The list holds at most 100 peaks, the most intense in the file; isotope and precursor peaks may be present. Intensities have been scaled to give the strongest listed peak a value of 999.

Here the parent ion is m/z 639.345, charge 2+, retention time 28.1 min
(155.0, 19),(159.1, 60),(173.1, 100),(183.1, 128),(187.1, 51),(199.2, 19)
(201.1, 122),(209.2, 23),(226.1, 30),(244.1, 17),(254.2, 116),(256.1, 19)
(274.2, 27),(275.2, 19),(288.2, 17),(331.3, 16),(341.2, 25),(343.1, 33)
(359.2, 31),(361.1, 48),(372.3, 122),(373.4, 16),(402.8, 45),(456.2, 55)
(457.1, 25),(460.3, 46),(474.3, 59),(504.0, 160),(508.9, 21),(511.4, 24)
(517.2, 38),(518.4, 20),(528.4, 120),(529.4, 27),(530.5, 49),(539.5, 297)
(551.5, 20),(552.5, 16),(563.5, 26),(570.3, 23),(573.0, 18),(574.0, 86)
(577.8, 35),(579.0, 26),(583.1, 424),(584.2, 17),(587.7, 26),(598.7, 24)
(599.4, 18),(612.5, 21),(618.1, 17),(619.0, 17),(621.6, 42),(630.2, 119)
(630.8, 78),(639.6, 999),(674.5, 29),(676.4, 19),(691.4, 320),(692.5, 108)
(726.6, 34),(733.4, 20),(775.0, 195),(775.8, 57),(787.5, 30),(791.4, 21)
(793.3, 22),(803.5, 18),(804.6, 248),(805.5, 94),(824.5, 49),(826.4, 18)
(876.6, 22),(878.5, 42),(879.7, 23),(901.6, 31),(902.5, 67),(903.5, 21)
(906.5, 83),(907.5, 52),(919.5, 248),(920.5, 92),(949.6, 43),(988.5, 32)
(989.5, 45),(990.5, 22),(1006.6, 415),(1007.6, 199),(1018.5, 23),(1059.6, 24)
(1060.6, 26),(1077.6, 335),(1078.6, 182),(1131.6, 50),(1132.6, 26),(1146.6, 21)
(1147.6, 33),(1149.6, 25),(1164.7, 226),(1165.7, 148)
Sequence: LSASDLYRPQK, 0.99
Modified residues: none; Elemental formula: C56H92N16O18; Bond coverage: 10 of 10; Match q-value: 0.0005; Residues the ladder does not order: none
Interpreted peaks: 173.1 a2, 183.1 b2-H2O, 201.1 b2, 244.1 a3, 254.2 b3-H2O, 275.2 y2, 331.3 a4, 341.2 b4-H2O, 359.2 b4, 372.3 y3, 373.4 y3 M+1, 402.8 y6^2, 456.2 b5-H2O, 460.3 y7^2, 474.3 b5, 504.0 y8^2, 511.4 y4-NH3, 528.4 y4, 529.4 y4 M+1, 539.5 y9^2, 574.0 y10-H2O^2, 583.1 y10^2, 630.2 precursor-H2O^2, 691.4 y5, 692.5 y5 M+1, 787.5 y6-NH3, 804.6 y6, 805.5 y6 M+1, 901.6 y7-H2O, 902.5 y7-NH3, 903.5 y7-NH3 M+1, 906.5 b8, 907.5 b8 M+1, 919.5 y7, 920.5 y7 M+1, 988.5 y8-H2O, 989.5 y8-NH3, 990.5 y8-NH3 M+1, 1006.6 y8, 1007.6 y8 M+1, 1059.6 y9-H2O, 1060.6 y9-NH3, 1077.6 y9, 1078.6 y9 M+1, 1131.6 b10, 1132.6 b10 M+1, 1146.6 y10-H2O, 1147.6 y10-NH3, 1164.7 y10, 1165.7 y10 M+1

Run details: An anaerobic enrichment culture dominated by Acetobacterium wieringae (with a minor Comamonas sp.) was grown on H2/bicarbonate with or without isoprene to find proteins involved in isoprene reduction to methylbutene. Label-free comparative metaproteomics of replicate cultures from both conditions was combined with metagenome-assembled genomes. Conditions of this sample: organism: enrichment culture (Acetobacterium wieringae and Comamonas sp.); material: cells; medium: H2/bicarbonate minimal medium; treatment: isoprene; time: 10 days. The sample was digested using trypsin. Instrument: Orbitrap Fusion Lumos (fragmentation by HCD). The fragment scans are low resolution (about ±0.5 m/z).